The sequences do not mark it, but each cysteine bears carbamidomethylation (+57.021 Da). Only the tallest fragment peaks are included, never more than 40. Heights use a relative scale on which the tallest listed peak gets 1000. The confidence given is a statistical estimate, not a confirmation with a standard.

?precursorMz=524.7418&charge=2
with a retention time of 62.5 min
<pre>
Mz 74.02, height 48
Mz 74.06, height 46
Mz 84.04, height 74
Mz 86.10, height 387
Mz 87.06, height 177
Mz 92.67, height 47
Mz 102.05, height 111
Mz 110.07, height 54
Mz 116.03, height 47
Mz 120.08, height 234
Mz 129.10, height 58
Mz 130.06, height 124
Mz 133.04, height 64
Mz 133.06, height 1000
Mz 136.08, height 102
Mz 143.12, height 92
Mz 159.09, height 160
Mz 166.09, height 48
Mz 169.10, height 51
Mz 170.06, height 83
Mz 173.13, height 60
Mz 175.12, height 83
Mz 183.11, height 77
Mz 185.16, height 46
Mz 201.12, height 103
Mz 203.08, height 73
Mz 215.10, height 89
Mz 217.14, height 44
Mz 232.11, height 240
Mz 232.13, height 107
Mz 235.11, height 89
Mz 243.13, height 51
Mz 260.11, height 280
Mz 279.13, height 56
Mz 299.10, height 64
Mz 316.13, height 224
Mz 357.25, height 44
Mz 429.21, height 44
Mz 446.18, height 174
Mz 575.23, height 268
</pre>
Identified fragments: 133.06 is y1 +N, 232.13 is y2 +V, 260.11 is b2 +CV, 446.18 is b3 +W, 575.23 is b4 +E, 116.03 is y1-NH3, 215.10 is y2-NH3, 133.04 is a1, 232.11 is a2, 243.13 is internal-EI, 316.13 is internal-WE, 429.21 is internal-WEI, 84.04 is immonium E-H2O, 86.10 is immonium L/I, 87.06 is immonium N, 102.05 is immonium E, 159.09 is immonium W
Sequence: CVWEIEVN
Reliability: almost certain
Mods: only the fixed ones; Chemical formula: C46H69N11O15S; Precursor mass error: -0.5 ppm; Share of listed intensity explained: 67%; Bonds covered: 5 of 7; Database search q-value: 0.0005; From protein: Scavenger receptor cysteine-rich domain-containing protein DMBT1 (DMBT1, Q9UGM3); Residues: 1792-1799; Species: Homo sapiens; Cleavage: one end was not made by the enzyme; Residues whose order the peaks leave open: C1-V2, I5-E6

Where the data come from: Sample organism: Homo sapiens. Recorded for this sample: material: saliva. The peptides result from digestion with trypsin. Tandem mass spectra were obtained on Q Exactive by means of HCD fragmentation.